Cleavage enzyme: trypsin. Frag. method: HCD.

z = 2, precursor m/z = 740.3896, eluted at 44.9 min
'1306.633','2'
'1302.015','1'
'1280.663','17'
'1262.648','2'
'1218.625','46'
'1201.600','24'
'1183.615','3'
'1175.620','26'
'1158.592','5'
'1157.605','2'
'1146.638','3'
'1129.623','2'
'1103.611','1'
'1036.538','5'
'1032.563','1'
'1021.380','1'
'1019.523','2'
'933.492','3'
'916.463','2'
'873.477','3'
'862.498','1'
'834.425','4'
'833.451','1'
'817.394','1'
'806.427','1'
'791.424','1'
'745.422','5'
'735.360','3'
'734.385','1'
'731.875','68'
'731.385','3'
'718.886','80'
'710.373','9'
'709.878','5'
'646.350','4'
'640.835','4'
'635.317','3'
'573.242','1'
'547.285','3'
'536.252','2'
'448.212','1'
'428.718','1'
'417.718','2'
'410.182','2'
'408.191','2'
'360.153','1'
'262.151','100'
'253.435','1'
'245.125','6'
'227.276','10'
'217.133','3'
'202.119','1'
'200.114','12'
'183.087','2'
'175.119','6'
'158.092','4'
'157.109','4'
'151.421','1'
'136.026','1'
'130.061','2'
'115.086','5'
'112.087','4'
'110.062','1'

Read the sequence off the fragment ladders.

Precursor at m/z 740.3896 and 2+, hence neutral mass 1478.765 Da.

y-ion series, C-terminus onward, starting at 19.018 (water plus a proton):
y1 175.119: +156.101 = R
y2 262.151: +87.032 = S
y? 448.212: +186.061 = a gap that may be W, or A + D, or E + G (this step gives no order)
y? 547.285: +99.073 = V
y? 646.350: +99.065 = V
y? 745.422: +99.072 = V
y? 873.477: +128.055 = Q
y? 1036.538: +163.061 = Y
y? 1183.615: +147.077 = F
y? 1280.663: +97.048 = P
From the last y ion to the whole peptide (MH+): 199.11 = a gap that may be A + Q (this step gives no order)

Starting from a proton (1.007), the b series reads from the N-terminus:
b? 200.114: +199.107 = a gap that may be A + Q (this step gives no order)
b? 735.360: +535.246 = a gap, not read here
b? 834.425: +99.065 = V
b? 933.492: +99.067 = V
b? 1032.563: +99.071 = V
b? 1103.611: +71.048 = A
b? 1218.625: +115.014 = D
Beyond the last b ion, up to the whole peptide (MH+, less water): 243.14 = a gap that may be D + K, or R + S (this step gives no order)

So far the sequence reads {199.107}PFYQVVVADSR, with masses in place of the unread parts.

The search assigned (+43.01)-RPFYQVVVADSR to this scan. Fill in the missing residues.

199.107: (+43.01)-R, 199.107 by calculation
Whole peptide: calculated 1478.763 Da, measured 1478.765.

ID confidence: fairly confident
Peak identities: 175.119 -> y1; 262.151 -> y2; 448.212 -> y4; 547.285 -> y5; 646.350 -> y6; 745.422 -> y7; 873.477 -> y8; 1036.538 -> y9; 1183.615 -> y10; 1280.663 -> y11; 640.835 -> y11++; 200.114 -> b1; 735.360 -> b5; 834.425 -> b6; 417.718 -> b6++; 933.492 -> b7; 1032.563 -> b8; 1103.611 -> b9; 1218.625 -> b10; 157.109 -> y1-H2O; 158.092 -> y1-NH3; 245.125 -> y2-NH3; 360.153 -> y3-NH3; 1019.523 -> y9-NH3; 1262.648 -> y11-H2O; 817.394 -> b6-NH3; 916.463 -> b7-NH3; 1201.600 -> b10-NH3; 806.427 -> a6; 731.385 -> parent-H2O++; 731.875 -> parent-NH3++; 408.191 -> internal-PFY; 536.252 -> internal-PFYQ; 635.317 -> internal-PFYQV; 734.385 -> internal-PFYQVV; 112.087 -> R-NH3 immonium